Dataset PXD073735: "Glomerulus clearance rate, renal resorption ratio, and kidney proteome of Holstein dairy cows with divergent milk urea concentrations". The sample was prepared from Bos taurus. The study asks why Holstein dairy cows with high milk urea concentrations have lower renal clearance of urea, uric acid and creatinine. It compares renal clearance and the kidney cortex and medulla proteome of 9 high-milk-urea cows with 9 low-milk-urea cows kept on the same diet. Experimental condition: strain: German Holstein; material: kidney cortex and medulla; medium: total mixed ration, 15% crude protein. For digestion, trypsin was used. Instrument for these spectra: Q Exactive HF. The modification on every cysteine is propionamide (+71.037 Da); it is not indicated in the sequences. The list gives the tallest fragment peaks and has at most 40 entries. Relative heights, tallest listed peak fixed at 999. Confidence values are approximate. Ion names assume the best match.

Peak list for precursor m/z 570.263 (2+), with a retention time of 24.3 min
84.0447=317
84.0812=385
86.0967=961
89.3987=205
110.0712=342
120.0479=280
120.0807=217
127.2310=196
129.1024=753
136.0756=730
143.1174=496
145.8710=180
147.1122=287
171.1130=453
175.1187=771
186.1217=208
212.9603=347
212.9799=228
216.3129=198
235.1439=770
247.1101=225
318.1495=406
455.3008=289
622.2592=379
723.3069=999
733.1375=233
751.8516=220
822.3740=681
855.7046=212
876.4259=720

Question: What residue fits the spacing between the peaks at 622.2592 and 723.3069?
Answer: Peak-to-peak difference 101.0477; matches threonine (T), residue mass 101.0477.

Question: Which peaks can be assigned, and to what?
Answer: 175.1187 is y1 +R, 622.2592 is y5, 723.3069 is y6 +T, 822.3740 is y7 +V, 171.1130 is b2 +GL, 318.1495 is b3 +M(ox), 143.1174 is a2, 247.1101 is int(M(ox)V), 86.0967 is Imm-L/I

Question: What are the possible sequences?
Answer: GLM(ox)VTCGTDR, probability 99%

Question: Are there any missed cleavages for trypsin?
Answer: Count: 0.

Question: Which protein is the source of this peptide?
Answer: WD repeat and FYVE domain-containing protein 1 (WDFY1, Q2KIY3), residues 379 to 388.